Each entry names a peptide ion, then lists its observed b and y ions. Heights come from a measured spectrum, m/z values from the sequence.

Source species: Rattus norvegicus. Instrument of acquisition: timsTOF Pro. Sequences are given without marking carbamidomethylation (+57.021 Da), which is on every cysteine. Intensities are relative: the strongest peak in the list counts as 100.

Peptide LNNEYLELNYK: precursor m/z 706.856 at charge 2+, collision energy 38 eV
310.176(35) y2+
342.177(68) b3+
424.219(67) y3+
471.220(27) b4+
537.303(100) y4+
666.346(69) y5+
779.430(35) y6+
876.410(43) b7+
942.493(20) y7+
1071.536(42) y8+
1185.579(63) y9+

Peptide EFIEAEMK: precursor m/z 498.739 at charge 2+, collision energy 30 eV
277.118(12) b2+
278.153(15) y2+
390.202(15) b3+
407.196(32) y3+
478.233(28) y4+
519.245(4) b4+
590.282(9) b5+
607.276(100) y5+
720.360(69) y6+
850.365(4) b7+
867.428(4) y7+

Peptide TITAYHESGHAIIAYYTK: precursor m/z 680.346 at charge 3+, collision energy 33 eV
215.139(77) b2+
387.224(40) b4+
549.254(80) b10++
574.287(34) y4+
584.773(93) b11++
733.375(100) b14++
758.408(31) y6+
816.389(28) b7+
826.907(65) y14++
862.426(50) y15++
871.492(39) y7+
912.949(50) y16++
942.529(8) y8+
960.442(16) b9+
969.491(54) y17++
1079.588(22) y9+
1223.642(39) y11+

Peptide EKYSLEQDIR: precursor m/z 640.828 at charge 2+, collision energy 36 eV
258.145(59) b2+
508.240(25) b4+
660.331(66) y5+
773.415(73) y6+
860.447(73) y7+
993.452(100) b8+
1023.511(33) y8+